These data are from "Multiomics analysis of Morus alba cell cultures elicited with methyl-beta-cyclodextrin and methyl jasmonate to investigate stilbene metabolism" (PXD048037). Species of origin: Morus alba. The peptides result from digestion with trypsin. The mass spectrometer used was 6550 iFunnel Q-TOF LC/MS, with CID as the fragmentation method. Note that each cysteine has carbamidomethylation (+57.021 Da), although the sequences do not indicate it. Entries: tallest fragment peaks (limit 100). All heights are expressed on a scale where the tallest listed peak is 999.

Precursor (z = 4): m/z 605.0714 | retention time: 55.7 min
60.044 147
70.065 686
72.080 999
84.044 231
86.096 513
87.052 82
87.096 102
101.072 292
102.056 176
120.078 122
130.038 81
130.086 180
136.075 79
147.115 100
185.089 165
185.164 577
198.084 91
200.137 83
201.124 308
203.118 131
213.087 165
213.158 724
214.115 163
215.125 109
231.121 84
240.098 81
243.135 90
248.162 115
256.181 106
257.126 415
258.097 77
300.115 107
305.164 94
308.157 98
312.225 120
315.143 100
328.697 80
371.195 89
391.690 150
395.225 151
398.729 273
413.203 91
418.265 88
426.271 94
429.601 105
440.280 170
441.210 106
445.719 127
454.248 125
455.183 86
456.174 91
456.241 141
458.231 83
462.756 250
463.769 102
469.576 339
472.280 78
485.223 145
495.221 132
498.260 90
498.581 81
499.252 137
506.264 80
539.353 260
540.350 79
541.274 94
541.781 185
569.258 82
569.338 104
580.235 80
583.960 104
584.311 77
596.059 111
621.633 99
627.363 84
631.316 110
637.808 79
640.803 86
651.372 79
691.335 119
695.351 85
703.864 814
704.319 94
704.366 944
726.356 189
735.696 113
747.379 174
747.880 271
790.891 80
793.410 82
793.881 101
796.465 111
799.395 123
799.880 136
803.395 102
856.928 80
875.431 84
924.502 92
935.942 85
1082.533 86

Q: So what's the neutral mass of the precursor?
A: A neutral mass of 2416.256 Da follows from (m/z − 1.00728) × 4.

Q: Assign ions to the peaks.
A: 147.115 [y1 +K] | 248.162 [y2 +T] | 395.225 [y3 +F] | 726.356 [y6 +HGH] | 541.274 [y10^2] | 703.864 [y13^2 +PDI] | 469.576 [y13^3] | 747.379 [y14^2 +S] | 498.581 [y14^3] | 875.431 [y16^2 +QQ] | 583.960 [y16^3] | 735.696 [y20^3] | 213.158 [b2 +VL] | 312.225 [b3 +V] | 426.271 [b4 +N] | 539.353 [b5 +I] | 796.465 [b7 +EQ] | 924.502 [b8 +Q] | 130.086 [y1-NH3] | 695.351 [y13-NH3^2] | 651.372 [b6-NH3] | 185.164 [a2] | 213.087 [int(PD)] | 214.115 [int(VN)] | 257.126 [int(QQ)] | 300.115 [int(SPD)] | 413.203 [int(SPDI)] | 441.210 [int(QQSP)] | 456.241 [int(VNIE)] | 499.252 [int(IEQQ)] | 60.044 [immonium S] | 70.065 [immonium P] | 72.080 [immonium V] | 84.044 [immonium E-H2O] | 86.096 [immonium L/I] | 102.056 [immonium E] | 120.078 [immonium F] | 704.366 [y13^2 isotope] | 747.880 [y14^2 isotope]

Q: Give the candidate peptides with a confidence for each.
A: VLVNIEQQSPDIAQGVHGHFTK
Reliability: 99%
Alternatives: none found

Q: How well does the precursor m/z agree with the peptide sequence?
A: The calculated m/z equals 605.0698; accordingly, the error equals +2.7 ppm.